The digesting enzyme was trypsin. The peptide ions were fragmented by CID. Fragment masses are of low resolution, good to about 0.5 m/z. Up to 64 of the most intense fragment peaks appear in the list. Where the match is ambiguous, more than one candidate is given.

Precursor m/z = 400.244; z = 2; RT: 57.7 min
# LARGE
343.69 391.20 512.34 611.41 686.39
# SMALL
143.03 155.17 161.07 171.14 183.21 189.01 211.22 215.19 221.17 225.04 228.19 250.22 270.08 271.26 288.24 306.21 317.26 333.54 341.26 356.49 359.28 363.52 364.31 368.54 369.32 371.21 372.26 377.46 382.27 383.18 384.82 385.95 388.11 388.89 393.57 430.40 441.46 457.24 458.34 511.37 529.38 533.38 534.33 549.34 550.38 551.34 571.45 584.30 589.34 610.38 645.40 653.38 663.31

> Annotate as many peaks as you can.
512.34 = y4; 611.41 = y5 +V; 306.21 = y5^2+; 189.01 = b2 +ST; 270.08 = b3-18; 161.07 = a2; 391.20 = prec-18^2+

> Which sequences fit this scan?
STVPLFK(+8) (0.95)

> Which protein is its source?
DNA topoisomerase 4 subunit A (parC, P0C1U9), residues 617 to 623; the same sequence is also encoded elsewhere (other genes: 2).